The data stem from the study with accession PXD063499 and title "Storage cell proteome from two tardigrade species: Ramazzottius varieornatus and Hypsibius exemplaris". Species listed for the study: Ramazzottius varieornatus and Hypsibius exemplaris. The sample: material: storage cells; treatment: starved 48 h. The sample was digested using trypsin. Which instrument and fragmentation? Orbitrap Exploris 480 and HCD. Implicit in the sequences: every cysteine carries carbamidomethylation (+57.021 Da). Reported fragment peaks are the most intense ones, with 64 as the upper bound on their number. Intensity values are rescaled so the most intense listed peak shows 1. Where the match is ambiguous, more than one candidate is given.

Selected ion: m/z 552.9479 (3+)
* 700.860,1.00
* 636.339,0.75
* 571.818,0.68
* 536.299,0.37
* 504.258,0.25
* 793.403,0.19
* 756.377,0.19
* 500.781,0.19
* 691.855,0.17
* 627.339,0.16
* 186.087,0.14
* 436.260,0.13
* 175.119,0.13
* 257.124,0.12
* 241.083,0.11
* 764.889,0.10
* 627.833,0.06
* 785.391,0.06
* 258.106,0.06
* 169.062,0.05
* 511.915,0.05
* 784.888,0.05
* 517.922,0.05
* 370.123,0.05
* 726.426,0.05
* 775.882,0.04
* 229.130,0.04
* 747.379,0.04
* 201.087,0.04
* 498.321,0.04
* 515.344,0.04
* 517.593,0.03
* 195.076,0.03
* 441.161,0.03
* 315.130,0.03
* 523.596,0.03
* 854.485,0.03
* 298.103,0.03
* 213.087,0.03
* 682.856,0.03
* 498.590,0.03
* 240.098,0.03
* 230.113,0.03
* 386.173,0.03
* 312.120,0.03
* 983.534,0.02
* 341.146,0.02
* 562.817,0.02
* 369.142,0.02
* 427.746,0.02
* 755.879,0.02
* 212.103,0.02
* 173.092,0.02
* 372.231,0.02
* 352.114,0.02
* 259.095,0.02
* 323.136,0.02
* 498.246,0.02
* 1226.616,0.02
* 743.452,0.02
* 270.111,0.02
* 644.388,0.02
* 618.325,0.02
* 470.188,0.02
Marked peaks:
- 173.092: internal-EA-CO
- 175.119: y1
- 186.087: internal-GQ
- 201.087: internal-EA
- 229.130: a3
- 230.113: internal-QE-CO
- 240.098: b3-NH3
- 241.083: internal-EE-H2O
- 257.124: b3
- 258.106: internal-QE
- 259.095: internal-EE
- 315.130: internal-GQE
- 369.142: b4-NH3
- 372.231: y6^2
- 427.746: y7-NH3^2
- 436.260: y7^2
- 500.781: y8^2
- 515.344: y4
- 536.299: y9^2
- 562.817: y10-H2O^2
- 571.818: y10^2
- 627.339: y11-H2O^2
- 636.339: y11^2
- 644.388: y5
- 691.855: y12-H2O^2
- 700.860: y12^2
- 726.426: y6-NH3
- 743.452: y6
- 755.879: y13-H2O^2
- 756.377: y13-NH3^2
- 764.889: y13^2
- 784.888: y14-NH3^2
- 785.391: y14-NH3^2 iso1
- 793.403: y14^2
- 854.485: y7-NH3
- 983.534: y8-NH3
Leading candidate: AGQEEAAEQVEALRR
Assignment confidence: 99%
Modifications: none
Formula: C67H113N23O26
Precursor mass error: -0.5 ppm
Explained intensity: 82%
Backbone bonds with an ion: 12 of 14
Protein: Myosin heavy chain (RvY_17692, A0A1D1W301)
Position in protein: 1493-1507
Protein's organism: Ramazzottius varieornatus
Neutral mass: 1655.822 Da
Order not fixed by the main ion series: A12-R14